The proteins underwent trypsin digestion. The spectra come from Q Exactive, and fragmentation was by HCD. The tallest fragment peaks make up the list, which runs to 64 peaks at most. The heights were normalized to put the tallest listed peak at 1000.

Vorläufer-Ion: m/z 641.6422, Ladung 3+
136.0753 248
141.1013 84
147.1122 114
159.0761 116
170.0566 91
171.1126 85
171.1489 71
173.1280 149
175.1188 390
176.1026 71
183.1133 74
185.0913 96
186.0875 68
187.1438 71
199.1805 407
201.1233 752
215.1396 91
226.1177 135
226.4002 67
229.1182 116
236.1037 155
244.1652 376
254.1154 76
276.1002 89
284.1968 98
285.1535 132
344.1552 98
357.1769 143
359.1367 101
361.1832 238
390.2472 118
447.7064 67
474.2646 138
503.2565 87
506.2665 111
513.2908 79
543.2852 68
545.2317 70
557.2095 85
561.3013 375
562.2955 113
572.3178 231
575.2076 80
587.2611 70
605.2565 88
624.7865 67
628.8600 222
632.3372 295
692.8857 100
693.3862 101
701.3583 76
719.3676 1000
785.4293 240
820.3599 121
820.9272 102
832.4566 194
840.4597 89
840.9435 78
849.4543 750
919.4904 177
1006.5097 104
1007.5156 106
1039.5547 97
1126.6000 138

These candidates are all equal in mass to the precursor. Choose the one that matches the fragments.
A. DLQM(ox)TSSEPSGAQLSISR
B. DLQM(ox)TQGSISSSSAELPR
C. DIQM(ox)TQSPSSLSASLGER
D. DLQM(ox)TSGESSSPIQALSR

Candidate C, DIQM(ox)TQSPSSLSASLGER. How many b and y ions match? 4 for A, 4 for B, 13 for C and 4 for D.

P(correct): 99%
Peak assignments:
159.0761,internal SA
171.1126,internal LG
175.1188,y1
185.0913,internal SP
201.1233,a2
229.1182,b2
276.1002,internal QM(ox)
344.1552,y3-NH3
357.1769,b3
361.1832,y3
474.2646,y4
543.2852,y5-H2O
561.3013,y5
587.2611,b5-H2O
605.2565,b5
632.3372,y6
701.3583,y7-H2O
719.3676,y7
820.3599,b7
832.4566,y8
919.4904,y9
1006.5097,y10
1007.5156,y10 13C